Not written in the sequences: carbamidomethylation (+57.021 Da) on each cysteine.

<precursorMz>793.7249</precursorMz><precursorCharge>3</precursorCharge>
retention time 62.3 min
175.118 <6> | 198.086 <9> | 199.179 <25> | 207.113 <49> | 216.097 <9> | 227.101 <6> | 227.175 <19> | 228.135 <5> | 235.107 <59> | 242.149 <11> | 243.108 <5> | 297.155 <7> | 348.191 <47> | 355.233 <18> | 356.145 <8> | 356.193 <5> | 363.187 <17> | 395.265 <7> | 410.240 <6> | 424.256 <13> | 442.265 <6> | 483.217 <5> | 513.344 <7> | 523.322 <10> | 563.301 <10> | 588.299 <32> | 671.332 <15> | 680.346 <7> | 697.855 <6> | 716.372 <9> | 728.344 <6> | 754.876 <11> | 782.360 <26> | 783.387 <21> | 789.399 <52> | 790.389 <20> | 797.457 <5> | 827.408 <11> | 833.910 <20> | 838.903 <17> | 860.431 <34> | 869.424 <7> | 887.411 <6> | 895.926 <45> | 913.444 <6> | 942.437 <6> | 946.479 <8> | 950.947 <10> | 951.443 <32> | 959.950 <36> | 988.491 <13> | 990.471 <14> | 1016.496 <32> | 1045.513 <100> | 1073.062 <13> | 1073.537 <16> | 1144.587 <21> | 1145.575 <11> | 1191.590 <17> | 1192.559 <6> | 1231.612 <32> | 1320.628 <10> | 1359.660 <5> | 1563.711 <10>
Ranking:
1. AYLLQNLNEEGSTTEKPSQEK | almost certain, 99%
Mods: none | Formula: C101H163N27O39 | Explained intensity: 44% | Bond coverage: 11 of 20 | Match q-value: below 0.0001 | From protein: E3 ubiquitin-protein ligase UBR4 isoform X2 (Ubr4, A0A9J7FF48) | Position in protein: 1174-1194 | Neutral mass: 2378.153 Da
Identified fragments:
  588.30 y5+
  946.48 y8+
  1191.59 y11+
  1320.63 y12+
  1563.71 y14+
  782.36 y14++
  838.90 y15++
  895.93 y16++
  959.95 y17++
  1016.50 y18++
  235.11 b2+
  348.19 b3+
  988.49 b18++
  887.41 y16-NH3++
  950.95 y17-H2O++
  951.44 y17-NH3++
  207.11 a2+
  198.09 int SQ-H2O
  216.10 int SQ
  228.14 int NL
  242.15 int LQ
  243.11 int QN
  356.19 int LQN
Probably co-isolated: LLQSVGQAPESISEK (2+), giving b2+ 227.18, b3+ 355.23, y3+ 363.19, b4+ 442.27, y5+ 563.30, y7+ 789.40, b8+ 797.46, y8+ 860.43, y10+ 1045.51, y11+ 1144.59, y12+ 1231.61

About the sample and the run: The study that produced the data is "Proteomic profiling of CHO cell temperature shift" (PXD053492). The sample was taken from Cricetulus griseus. Conditions of this sample: strain: CHO-K1 (monoclonal antibody producing); material: cells; medium: SFM-II; treatment: 37 °C (no shift). Protein cleavage by trypsin. Fragmentation was carried out by HCD, with Orbitrap Eclipse as the instrument.